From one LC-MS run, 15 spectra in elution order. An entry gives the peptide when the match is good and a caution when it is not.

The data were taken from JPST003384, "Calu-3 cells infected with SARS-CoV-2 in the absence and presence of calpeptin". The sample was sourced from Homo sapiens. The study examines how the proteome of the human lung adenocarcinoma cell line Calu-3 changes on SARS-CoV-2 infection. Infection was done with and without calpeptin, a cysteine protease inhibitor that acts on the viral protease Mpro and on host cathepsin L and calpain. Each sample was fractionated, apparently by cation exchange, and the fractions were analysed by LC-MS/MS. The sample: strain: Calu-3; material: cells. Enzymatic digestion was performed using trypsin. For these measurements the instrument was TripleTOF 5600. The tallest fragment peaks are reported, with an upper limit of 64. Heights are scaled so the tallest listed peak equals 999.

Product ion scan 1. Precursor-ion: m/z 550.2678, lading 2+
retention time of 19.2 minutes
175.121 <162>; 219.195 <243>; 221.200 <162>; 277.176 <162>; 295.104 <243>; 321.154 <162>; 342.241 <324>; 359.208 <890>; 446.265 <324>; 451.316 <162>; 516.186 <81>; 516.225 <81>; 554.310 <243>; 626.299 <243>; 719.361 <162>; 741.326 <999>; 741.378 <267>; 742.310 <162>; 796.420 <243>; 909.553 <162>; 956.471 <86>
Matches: no reliable match

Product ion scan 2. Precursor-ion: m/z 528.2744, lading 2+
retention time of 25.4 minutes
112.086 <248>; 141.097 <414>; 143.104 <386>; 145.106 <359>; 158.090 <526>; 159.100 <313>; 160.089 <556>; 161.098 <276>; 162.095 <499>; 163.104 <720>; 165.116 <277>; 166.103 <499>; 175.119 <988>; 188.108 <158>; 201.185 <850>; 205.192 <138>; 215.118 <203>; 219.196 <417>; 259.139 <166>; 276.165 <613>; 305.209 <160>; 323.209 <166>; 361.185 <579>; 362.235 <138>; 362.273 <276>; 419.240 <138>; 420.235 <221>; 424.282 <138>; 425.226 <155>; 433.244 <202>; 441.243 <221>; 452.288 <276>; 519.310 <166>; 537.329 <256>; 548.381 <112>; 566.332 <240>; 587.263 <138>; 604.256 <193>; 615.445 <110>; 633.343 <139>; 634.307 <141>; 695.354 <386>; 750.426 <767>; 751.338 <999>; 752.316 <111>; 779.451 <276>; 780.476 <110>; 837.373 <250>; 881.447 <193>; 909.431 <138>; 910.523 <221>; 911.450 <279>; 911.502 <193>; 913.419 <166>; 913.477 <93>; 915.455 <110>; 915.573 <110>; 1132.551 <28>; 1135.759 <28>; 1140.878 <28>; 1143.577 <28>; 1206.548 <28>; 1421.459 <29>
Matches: no peptide assigned

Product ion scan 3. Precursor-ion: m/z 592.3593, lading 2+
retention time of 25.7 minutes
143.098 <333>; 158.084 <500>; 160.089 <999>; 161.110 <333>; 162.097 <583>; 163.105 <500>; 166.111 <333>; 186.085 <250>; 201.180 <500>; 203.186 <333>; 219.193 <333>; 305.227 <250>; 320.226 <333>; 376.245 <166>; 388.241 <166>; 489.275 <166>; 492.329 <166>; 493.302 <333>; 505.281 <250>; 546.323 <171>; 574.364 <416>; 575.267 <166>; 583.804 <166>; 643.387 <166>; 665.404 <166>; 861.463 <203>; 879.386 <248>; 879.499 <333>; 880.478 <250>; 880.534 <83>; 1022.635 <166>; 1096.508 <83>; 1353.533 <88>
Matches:
  [iTRAQ8plex]-APHSRRR (0.45)
  anything else (0.55)
Marked peaks: 376.245 -> b(1) | 574.364 -> y(4)

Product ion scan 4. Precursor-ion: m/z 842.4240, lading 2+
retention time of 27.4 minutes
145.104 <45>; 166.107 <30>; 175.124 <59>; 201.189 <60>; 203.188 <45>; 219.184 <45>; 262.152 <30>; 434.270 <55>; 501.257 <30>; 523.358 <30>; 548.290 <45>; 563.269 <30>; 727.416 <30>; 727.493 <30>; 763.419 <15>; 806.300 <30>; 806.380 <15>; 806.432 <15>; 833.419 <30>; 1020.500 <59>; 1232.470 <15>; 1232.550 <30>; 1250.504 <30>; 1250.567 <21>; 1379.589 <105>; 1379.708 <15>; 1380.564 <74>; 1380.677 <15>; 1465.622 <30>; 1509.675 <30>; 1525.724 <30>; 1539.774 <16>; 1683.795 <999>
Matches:
  [iTRAQ8plex]-ETVEEQASTTER (0.60)
  anything else (0.40)
Marked peaks: 763.419 -> b(4) | 833.419 -> prec-H2O²⁺ | 1020.500 -> b(6) | 1250.567 -> y(11) | 1380.677 -> b(10)

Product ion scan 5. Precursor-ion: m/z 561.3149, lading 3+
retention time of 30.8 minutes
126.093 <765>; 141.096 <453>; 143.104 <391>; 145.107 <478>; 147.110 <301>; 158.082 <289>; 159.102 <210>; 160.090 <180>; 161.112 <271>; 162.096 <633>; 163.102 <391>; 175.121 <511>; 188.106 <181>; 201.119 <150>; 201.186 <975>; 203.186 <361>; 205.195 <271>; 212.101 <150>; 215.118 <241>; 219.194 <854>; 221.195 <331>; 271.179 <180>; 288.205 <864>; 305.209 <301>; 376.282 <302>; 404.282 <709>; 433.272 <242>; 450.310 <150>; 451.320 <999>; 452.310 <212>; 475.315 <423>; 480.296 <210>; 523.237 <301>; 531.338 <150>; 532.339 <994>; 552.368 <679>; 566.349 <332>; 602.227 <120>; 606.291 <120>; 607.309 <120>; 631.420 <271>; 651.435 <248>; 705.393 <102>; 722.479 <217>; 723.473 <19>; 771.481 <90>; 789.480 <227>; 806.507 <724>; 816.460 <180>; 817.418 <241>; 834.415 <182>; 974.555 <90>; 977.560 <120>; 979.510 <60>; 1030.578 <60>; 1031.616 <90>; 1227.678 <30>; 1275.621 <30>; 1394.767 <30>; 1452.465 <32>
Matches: no peptide assigned

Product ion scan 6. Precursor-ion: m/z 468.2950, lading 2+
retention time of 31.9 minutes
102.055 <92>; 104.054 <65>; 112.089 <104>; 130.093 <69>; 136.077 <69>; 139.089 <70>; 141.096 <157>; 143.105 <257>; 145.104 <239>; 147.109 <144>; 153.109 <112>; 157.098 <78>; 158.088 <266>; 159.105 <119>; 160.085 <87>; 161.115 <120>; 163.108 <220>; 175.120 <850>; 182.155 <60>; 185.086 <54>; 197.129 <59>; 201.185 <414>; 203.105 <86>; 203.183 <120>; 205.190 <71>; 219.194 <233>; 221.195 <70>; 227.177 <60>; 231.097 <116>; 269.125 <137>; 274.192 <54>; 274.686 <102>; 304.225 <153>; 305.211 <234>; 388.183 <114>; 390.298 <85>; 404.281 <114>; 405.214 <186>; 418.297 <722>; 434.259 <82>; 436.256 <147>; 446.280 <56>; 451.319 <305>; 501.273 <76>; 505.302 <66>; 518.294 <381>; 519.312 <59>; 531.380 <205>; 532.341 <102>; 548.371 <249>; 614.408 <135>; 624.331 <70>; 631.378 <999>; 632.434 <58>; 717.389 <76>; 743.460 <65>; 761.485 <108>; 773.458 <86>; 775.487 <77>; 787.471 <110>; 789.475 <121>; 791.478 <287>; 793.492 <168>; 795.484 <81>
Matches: not identified

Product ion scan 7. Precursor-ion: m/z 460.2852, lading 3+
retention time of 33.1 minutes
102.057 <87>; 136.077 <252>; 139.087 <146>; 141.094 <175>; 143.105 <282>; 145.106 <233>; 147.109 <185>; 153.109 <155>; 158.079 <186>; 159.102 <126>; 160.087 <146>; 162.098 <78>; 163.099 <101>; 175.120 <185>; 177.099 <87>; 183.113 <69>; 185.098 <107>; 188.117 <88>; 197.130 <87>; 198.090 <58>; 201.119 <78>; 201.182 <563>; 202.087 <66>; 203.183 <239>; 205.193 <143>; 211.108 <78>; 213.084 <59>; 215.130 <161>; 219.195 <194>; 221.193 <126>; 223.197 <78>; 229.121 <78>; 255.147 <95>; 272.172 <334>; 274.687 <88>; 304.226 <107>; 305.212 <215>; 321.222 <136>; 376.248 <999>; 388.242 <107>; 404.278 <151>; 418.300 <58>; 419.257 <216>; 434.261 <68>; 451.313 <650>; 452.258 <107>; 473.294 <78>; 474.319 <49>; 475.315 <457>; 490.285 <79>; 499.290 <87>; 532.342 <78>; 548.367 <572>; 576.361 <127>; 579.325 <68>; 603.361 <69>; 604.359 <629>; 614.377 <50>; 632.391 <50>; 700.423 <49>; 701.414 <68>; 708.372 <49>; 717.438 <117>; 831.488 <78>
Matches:
  [iTRAQ8plex]-AVELNPK[iTRAQ8plex] (0.80)
  anything else (0.20)
Marked peaks: 274.687 -> y(2)²⁺ | 305.212 -> tag ion | 376.248 -> b(1) | 451.313 -> y(1) | 475.315 -> b(2) | 548.367 -> y(2) | 576.361 -> a(3) | 604.359 -> b(3) | 717.438 -> b(4) | 831.488 -> b(5)

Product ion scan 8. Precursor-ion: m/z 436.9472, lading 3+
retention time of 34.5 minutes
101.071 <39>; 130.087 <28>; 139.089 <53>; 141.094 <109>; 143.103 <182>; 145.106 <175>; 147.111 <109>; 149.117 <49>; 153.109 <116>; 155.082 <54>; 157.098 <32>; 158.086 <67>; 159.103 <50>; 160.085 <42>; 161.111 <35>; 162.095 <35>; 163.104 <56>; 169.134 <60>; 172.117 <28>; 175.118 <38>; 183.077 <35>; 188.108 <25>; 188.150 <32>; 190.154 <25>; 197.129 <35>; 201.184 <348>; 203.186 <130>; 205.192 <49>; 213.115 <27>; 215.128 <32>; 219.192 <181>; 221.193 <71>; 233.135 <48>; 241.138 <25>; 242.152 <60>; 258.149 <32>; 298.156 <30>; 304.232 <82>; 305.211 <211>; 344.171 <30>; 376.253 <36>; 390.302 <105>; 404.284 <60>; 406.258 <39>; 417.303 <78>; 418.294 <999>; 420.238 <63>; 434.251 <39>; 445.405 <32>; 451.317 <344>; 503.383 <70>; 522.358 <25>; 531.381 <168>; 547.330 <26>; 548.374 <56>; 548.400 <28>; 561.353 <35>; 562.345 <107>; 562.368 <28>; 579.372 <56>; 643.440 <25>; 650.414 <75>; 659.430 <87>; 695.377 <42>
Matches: no confident match

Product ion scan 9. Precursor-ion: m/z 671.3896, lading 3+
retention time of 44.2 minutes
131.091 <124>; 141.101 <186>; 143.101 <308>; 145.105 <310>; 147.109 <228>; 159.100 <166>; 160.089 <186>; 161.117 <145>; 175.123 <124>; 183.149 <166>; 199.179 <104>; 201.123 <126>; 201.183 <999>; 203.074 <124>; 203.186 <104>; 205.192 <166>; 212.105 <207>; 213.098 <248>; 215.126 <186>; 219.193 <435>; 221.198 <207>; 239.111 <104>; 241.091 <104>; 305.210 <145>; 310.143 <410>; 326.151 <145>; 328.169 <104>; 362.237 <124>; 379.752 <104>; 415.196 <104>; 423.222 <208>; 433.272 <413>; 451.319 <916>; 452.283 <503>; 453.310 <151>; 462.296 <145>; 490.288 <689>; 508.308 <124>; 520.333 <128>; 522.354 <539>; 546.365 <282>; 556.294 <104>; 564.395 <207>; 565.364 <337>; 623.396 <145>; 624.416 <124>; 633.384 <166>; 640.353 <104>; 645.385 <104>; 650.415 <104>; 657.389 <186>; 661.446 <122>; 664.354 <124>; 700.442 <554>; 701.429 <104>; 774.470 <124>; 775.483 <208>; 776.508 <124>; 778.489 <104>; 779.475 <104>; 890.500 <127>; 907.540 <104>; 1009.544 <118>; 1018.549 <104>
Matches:
  [iTRAQ8plex]-FIVDQTQTPNLK[iTRAQ8plex] (0.35)
  anything else (0.65)
Marked peaks: 451.319 -> y(1) | 452.283 -> b(1) | 564.395 -> y(2) | 565.364 -> b(2) | 775.483 -> y(4) | 779.475 -> b(4) | 890.500 -> b(5)-NH3

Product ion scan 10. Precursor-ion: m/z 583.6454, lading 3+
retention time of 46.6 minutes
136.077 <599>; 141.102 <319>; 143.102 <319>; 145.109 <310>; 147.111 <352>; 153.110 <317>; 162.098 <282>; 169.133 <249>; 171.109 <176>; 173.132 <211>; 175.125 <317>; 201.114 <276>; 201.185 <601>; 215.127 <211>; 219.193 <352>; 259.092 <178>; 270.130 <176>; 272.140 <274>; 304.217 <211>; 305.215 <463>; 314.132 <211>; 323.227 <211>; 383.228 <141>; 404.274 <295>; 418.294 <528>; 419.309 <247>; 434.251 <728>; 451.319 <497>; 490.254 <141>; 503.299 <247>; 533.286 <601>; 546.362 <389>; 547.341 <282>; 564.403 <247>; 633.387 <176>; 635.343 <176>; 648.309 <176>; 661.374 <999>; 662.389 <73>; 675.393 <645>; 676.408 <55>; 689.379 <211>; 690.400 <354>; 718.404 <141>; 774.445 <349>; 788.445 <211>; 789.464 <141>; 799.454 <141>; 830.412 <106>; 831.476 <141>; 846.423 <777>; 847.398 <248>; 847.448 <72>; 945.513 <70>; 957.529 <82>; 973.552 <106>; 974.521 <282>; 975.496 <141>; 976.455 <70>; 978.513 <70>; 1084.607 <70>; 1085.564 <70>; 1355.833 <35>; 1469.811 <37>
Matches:
  [iTRAQ8plex]-ELNIEPTDLMNR (0.65)
  anything else (0.35)
Marked peaks: 272.140 -> y(2)-NH3 | 314.132 -> int. PTD | 434.251 -> b(1) | 533.286 -> y(4) | 547.341 -> b(2) | 633.387 -> a(3) | 648.309 -> y(5) | 661.374 -> b(3) | 846.423 -> y(7)

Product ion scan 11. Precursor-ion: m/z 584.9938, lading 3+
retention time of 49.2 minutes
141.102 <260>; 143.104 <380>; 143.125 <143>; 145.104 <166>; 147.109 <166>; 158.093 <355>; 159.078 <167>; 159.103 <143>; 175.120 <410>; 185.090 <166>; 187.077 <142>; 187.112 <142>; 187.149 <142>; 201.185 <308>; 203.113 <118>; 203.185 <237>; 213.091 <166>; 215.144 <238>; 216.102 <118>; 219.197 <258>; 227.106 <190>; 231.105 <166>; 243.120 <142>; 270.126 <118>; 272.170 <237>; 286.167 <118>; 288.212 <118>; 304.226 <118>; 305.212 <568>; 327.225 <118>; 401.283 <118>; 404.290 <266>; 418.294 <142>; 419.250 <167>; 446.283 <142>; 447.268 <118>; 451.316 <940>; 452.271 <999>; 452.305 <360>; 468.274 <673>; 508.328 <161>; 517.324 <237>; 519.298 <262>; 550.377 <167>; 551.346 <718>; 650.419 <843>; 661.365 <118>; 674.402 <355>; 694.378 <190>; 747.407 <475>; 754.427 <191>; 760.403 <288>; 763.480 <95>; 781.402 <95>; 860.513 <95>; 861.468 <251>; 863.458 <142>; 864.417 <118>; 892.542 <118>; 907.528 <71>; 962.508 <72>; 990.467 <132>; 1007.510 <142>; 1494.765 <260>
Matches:
  [iTRAQ8plex]-FVVLETGGEAGITR (0.40)
  anything else (0.60)
Marked peaks: 158.093 -> y(1)-NH3 | 175.120 -> y(1) | 305.212 -> tag ion | 551.346 -> b(2) | 650.419 -> b(3) | 760.403 -> y(8) | 892.542 -> b(5) | 990.467 -> y(10)

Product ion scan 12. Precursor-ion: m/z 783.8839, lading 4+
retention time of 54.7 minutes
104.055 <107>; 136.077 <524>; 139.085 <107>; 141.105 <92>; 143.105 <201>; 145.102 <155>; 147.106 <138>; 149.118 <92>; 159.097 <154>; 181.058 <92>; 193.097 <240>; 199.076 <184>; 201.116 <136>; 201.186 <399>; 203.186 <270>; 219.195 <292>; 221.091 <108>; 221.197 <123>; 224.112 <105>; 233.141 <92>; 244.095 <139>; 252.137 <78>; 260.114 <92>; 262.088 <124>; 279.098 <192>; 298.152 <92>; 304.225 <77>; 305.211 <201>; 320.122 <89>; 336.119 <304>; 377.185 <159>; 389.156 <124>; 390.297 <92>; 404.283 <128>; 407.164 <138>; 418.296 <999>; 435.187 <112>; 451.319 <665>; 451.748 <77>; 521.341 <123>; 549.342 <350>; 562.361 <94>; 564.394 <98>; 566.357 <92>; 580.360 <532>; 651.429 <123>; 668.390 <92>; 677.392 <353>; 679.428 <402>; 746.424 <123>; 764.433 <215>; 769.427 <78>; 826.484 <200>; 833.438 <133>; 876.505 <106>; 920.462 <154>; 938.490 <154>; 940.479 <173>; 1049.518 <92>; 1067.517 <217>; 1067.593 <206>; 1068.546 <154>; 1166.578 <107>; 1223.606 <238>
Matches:
  [iTRAQ8plex]-IMQSSSEVGYDAMAGDFVNM[Oxidation]VEK[iTRAQ8plex] (0.60)
  [iTRAQ8plex]-IMQSSSEVGYDAM[Oxidation]AGDFVNMVEK[iTRAQ8plex] (0.30)
Marked peaks (first sequence): 104.055 -> imm(M) | 136.077 -> imm(Y) | 193.097 -> int. GY-CO | 221.091 -> int. GY | 244.095 -> int. AGD | 279.098 -> int. YD | 305.211 -> tag ion | 320.122 -> int. GDF | 336.119 -> int. GYD | 390.297 -> a(1) | 418.296 -> b(1) | 435.187 -> int. VGYD | 451.319 -> y(1) | 521.341 -> a(2) | 549.342 -> b(2) | 562.361 -> y(2)-H2O | 580.360 -> y(2) | 677.392 -> b(3) | 679.428 -> y(3) | 746.424 -> b(4)-H2O | 764.433 -> b(4) | 833.438 -> b(5)-H2O | 876.505 -> y(5)-CH4SO | 938.490 -> b(6) | 1049.518 -> b(7)-H2O | 1067.517 -> b(7) | 1223.606 -> b(9)

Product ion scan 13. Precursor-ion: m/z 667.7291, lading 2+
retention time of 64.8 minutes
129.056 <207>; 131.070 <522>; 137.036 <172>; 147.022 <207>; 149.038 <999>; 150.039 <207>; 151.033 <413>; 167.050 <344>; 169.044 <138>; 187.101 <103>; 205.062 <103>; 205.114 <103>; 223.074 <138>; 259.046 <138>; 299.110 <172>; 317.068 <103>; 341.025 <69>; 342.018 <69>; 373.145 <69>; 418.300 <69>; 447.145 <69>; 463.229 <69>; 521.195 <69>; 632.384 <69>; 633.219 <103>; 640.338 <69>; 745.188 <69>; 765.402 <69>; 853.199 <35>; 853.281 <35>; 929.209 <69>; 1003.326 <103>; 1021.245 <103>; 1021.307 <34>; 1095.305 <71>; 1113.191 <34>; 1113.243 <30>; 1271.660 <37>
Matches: unassigned

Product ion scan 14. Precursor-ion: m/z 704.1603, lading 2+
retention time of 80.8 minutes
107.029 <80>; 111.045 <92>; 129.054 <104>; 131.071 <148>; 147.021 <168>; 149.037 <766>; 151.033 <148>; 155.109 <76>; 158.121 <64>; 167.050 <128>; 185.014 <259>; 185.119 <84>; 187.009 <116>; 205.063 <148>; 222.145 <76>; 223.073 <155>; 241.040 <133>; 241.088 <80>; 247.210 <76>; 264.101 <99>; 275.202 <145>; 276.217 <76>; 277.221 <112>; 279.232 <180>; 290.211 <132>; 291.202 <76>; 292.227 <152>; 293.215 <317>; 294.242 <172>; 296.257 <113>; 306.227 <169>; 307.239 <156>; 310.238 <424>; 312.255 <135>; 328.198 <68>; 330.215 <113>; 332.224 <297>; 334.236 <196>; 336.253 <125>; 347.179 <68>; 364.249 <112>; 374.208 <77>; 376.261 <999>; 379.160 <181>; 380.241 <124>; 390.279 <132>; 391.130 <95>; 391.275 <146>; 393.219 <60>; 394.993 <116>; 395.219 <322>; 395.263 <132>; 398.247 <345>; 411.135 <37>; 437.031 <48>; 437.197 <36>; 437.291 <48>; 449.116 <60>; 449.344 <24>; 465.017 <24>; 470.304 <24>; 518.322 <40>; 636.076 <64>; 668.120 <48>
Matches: unidentified

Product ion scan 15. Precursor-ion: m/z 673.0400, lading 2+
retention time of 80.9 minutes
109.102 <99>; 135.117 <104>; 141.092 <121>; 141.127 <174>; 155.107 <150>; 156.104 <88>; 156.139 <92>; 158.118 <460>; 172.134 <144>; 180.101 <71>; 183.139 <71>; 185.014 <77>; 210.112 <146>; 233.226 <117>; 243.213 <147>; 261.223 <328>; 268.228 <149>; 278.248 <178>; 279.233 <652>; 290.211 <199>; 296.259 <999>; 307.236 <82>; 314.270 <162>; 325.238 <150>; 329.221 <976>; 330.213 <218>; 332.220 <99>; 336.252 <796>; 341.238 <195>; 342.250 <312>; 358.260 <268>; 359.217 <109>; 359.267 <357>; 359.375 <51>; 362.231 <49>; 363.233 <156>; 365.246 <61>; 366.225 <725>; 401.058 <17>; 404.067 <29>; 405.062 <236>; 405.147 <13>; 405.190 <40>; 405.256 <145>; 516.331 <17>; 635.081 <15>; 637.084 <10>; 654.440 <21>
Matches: no reliable match